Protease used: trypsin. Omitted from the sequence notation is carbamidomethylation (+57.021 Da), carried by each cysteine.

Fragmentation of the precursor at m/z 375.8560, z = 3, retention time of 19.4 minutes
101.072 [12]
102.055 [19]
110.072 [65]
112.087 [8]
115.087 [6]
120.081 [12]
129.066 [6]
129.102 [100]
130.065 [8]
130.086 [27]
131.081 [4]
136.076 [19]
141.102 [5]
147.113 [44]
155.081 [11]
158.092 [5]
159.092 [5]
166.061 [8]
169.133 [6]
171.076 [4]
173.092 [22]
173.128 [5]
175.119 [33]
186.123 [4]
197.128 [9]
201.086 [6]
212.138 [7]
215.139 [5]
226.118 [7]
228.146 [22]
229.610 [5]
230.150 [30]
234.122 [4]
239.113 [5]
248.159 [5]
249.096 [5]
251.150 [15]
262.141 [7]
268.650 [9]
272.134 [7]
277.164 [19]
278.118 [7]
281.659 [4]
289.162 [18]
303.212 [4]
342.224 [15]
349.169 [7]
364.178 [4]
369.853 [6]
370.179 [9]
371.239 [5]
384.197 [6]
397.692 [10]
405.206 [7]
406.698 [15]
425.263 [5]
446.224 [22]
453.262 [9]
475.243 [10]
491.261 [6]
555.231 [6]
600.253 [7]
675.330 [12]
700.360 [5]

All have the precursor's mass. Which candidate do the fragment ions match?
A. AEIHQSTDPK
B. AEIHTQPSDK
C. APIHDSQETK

B - AEIHTQPSDK. Count of matched b and y ions: 5 for A, 8 for B and 2 for C.

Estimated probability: 99%
Fragment ions:
| m/z | ion |
|---|---|
| 101.072 | imm Q |
| 102.055 | imm E |
| 110.072 | imm H |
| 129.102 | y1-H2O |
| 130.086 | y1-NH3 |
| 147.113 | y1 |
| 173.092 | a2 |
| 201.086 | b2 |
| 226.118 | b4++ |
| 262.141 | y2 |
| 349.169 | y3 |
| 369.853 | p-H2O+++ |
| 370.179 | p-NH3+++ |
| 397.692 | y7-H2O++ |
| 406.698 | y7++ |
| 446.224 | y4 |
| 675.330 | y6 |